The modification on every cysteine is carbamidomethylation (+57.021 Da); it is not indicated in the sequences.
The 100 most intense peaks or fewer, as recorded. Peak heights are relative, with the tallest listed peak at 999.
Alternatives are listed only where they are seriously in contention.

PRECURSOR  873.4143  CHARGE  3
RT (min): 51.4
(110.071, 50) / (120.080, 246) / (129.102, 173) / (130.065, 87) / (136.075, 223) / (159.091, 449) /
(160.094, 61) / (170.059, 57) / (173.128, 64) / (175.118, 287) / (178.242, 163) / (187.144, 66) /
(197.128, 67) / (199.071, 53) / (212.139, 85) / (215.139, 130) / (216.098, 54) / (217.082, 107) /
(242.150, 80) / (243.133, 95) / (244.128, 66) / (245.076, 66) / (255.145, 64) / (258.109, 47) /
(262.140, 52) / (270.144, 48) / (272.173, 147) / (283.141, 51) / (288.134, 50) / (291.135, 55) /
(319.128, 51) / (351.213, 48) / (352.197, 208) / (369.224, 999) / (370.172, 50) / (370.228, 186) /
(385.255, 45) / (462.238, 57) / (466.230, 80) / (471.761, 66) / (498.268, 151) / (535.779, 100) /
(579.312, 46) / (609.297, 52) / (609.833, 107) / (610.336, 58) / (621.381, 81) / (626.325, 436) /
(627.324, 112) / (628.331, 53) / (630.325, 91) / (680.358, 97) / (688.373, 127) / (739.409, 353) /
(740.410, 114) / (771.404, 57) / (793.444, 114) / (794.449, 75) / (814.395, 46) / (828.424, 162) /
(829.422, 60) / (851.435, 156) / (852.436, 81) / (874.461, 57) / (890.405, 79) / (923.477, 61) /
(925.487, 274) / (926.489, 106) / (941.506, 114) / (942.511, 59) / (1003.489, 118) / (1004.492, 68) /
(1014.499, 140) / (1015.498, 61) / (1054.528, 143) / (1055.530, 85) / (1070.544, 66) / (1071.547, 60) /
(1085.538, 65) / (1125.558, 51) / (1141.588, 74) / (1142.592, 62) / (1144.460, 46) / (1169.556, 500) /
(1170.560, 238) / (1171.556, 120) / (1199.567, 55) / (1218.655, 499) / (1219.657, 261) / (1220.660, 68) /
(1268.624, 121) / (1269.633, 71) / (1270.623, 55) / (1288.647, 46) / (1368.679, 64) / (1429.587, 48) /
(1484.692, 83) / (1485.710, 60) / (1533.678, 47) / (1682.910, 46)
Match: WTDKVMELMDTVDEWIQEPPR - almost certain
Chemical formula: C116H176N28O37S2
Theoretical neutral mass: 2617.2193 Da
Precursor mass error: +0.7 ppm
Share of listed intensity explained: 55%
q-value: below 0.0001
Source protein: Elongation factor Tu (tuf, A0A2A6EK37)
Position in protein: 186-206
Fragment annotation: 175.12 y1 | 272.17 y2 | 369.22 y3 | 498.27 y4 | 626.33 y5 | 739.41 y6 | 925.49 y7 | 1054.53 y8 | 1169.56 y9 | 1268.62 y10 | 1484.69 y12 | 288.13 b2 | 630.33 b5 | 890.41 b7 | 1003.49 b8 | 255.15 y2-NH3 | 351.21 y3-H2O | 352.20 y3-NH3 | 609.30 y5-NH3 | 199.07 internal-TD-H2O | 215.14 internal-EL-CO | 217.08 internal-TD | 242.15 internal-IQ | 243.13 internal-EL | 244.13 internal-DK | 245.08 internal-DE | 258.11 internal-QE | 159.09 imm W | 160.09 imm W isotope | 370.23 y3 isotope | 627.32 y5 isotope | 628.33 y5 2nd isotope | 740.41 y6 isotope | 926.49 y7 isotope | 1004.49 b8 isotope | 1055.53 y8 isotope | 1170.56 y9 isotope | 1171.56 y9 2nd isotope | 1269.63 y10 isotope

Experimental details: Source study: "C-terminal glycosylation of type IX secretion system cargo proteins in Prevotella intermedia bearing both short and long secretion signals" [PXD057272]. The specimen is from Prevotella intermedia ATCC 25611 = DSM 20706. Recorded for this sample: strain: ATCC 25611; medium: brain-heart infusion and tryptic soy broth with hemin, vitamin K and cysteine; time: 24 h growth. The protease used was trypsin. Mass spectrometer used: Orbitrap Fusion Lumos.